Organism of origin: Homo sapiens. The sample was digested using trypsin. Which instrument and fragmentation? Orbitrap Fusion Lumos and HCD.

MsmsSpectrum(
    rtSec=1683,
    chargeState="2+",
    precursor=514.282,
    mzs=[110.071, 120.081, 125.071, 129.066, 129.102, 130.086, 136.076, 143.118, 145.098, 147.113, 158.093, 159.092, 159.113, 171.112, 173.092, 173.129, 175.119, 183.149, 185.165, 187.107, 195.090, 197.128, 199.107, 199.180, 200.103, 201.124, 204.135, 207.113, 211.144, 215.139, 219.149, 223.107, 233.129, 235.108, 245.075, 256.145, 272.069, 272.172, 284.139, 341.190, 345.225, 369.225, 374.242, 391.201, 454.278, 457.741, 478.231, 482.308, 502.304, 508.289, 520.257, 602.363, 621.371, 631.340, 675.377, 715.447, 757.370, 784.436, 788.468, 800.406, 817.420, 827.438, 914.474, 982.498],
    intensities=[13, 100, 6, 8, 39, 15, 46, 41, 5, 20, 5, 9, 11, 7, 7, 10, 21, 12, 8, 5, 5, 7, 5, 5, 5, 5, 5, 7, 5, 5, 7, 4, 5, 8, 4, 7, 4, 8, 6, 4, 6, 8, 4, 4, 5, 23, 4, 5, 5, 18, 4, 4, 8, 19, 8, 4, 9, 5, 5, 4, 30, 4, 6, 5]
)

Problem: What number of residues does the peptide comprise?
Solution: 8 residues.

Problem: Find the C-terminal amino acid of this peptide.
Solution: Lysine, i.e. K.

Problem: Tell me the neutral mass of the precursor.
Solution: Subtract 1.00728 from the m/z and multiply the result by 2: 1026.549 Da.

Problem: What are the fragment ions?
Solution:
m/z 129.102: y(1)-H2O
m/z 130.086: y(1)-NH3
m/z 147.113: y(1)
m/z 159.092: imm. W
m/z 183.149: a(2)
m/z 211.144: b(2)
m/z 369.225: a(3)
m/z 374.242: y(3)
m/z 457.741: y(7)++
m/z 502.304: y(4)
m/z 631.340: y(5)
m/z 817.420: y(6)
m/z 914.474: y(7)

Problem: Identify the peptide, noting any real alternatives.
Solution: LPWEQNLK
Estimated probability: 99%

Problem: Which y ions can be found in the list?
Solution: y1, y3, y4, y5, y6 and y7.

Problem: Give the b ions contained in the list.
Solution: b2.

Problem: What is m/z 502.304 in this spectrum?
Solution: What appears at m/z 502.304 is y(4), namely the last 4 residues (QNLK), charge 1+.